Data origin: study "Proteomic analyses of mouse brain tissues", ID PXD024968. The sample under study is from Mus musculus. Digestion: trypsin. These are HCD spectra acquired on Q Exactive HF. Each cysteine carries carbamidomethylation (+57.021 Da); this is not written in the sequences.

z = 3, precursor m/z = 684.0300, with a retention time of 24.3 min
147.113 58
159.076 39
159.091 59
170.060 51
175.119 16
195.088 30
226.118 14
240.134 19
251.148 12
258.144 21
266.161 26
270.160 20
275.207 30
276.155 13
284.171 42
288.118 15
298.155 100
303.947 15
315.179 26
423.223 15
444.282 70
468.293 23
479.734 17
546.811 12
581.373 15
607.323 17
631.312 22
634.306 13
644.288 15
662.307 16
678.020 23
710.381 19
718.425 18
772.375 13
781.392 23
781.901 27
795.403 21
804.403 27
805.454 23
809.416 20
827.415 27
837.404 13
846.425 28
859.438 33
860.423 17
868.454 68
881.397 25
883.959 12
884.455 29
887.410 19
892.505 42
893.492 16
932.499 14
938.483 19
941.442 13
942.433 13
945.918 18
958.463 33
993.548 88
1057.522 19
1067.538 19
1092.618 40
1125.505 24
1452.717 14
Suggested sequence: WKKGDDEVVTSSHLAIHK
Est. probability: 0.99
Calculated monoisotopic mass: 2049.0643 Da; Mass error: +1.9 ppm; Share of listed intensity explained: 50%; From protein: Titin (Ttn, A2ASS6); Protein positions: 20721-20738; Neutral mass: 2049.068 Da
Peak assignments:
- y1, 147.113
- immonium W, 159.091
- HL internal, 251.148
- y2-H2O, 266.161
- y2, 284.171
- b2-NH3, 298.155
- b2, 315.179
- y4, 468.293
- b8^2, 479.734
- y10^2, 546.811
- y5, 581.373
- precursor-H2O^3, 678.020
- y15-H2O^2, 795.403
- y15^2, 804.403
- b15^2, 827.415
- y16-H2O^2, 859.438
- y16^2, 868.454
- b16^2, 883.959
- y8, 892.505
- y17^2, 932.499
- b8-NH3, 941.442
- b8, 958.463
- y9, 993.548
- b9, 1057.522
- y10, 1092.618